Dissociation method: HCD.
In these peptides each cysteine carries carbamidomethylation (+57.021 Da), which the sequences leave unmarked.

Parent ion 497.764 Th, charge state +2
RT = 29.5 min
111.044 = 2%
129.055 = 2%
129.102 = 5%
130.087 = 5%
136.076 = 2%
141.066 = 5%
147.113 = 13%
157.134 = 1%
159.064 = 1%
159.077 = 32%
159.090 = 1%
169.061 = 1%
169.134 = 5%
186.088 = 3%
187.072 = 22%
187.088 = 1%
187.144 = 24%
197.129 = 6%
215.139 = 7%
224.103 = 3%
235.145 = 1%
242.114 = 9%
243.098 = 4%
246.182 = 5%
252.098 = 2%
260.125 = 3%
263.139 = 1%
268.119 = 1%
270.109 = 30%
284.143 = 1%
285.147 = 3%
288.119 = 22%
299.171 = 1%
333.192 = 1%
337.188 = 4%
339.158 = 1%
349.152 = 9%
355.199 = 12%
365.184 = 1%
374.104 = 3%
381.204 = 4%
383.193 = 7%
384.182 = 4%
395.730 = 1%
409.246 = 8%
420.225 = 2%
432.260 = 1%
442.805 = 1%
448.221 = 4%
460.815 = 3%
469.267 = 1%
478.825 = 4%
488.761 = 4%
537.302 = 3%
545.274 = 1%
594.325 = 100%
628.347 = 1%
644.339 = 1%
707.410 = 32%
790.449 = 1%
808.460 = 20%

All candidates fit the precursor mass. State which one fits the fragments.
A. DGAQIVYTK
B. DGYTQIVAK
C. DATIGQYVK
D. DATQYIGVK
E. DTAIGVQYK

Answer: C

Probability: 0.99
Interpreted peaks:
y1-H2O 129.102
y1-NH3 130.087
imm. Y 136.076
y1 147.113
a2 159.077
b2-H2O 169.061
int GQ 186.088
b2 187.072
int TI-CO 187.144
int TI-H2O 197.129
int TI 215.139
int YV-CO 235.145
y2 246.182
a3 260.125
int YV 263.139
b3-H2O 270.109
b3 288.119
int IGQ 299.171
int GQY 349.152
b4-H2O 383.193
y7-H2O++ 395.730
y3 409.246
int GQYV 448.221
prec-H2O++ 488.761
y4 537.302
y5 594.325
y6 707.410
y7-H2O 790.449
y7 808.460